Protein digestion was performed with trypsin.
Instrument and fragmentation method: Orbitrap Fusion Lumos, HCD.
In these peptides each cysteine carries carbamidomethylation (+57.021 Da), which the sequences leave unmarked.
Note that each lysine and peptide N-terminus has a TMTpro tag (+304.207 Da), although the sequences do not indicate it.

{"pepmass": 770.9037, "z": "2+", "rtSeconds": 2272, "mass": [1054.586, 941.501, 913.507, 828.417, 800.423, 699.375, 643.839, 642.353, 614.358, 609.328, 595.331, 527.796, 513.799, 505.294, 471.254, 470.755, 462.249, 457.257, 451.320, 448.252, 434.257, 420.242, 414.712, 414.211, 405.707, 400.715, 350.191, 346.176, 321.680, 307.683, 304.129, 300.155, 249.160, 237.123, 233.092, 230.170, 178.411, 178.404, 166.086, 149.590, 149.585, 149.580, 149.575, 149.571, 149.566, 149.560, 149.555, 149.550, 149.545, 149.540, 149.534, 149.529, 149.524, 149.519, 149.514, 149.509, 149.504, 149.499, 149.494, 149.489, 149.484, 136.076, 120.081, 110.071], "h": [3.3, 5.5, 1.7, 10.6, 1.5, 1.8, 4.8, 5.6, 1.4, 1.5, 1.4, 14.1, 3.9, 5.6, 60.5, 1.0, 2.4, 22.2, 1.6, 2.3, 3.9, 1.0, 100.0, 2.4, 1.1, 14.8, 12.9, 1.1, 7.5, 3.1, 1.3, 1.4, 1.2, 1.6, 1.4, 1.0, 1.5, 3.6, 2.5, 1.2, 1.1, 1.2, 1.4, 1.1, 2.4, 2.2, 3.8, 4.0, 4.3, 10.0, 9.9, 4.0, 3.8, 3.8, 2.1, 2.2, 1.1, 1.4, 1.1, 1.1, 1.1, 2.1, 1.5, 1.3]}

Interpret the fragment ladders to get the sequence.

Precursor record: m/z 770.9037 | charge 2+ | neutral mass 1539.793 Da.

b series, read from the N-terminus, beginning at a proton (1.007):
b1 434.257: +433.250 = E with the terminal +304.21
b2 505.294: +71.037 = A
b3 642.353: +137.059 = H
b4 699.375: +57.022 = G
b5 828.417: +129.042 = E
b6 941.501: +113.084 = L/I
b7 1054.586: +113.085 = L/I
Between the last b ion and the whole peptide (MH+ - H2O): 468.20 = a gap, not read here

Reading, N- to C-terminus: EAHGELL(468.20 Da) (unresolved stretches are given as masses). Each L may be isoleucine.

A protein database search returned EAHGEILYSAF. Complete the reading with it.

468.20 = YSAF (calculated 468.201)
Total: 1539.789 Da calculated, 1539.793 Da from the precursor.

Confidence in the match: almost certain, 99%
Peak assignments: b5^2 414.71, b6^2 471.25, b7^2 527.80, b5 828.42, b2 505.29, b3 642.35, b6 941.50, b9-18^2 643.84, b1 434.26, b7 1054.59, y1 166.09, b6-18^2 462.25, Imm-Y 136.08, b4 699.38, a6 913.51, y2 237.12, b8^2 609.33, Imm-F 120.08, a5 800.42, a3 614.36, int(GEI) 300.16, Imm-H 110.07, b5-18^2 405.71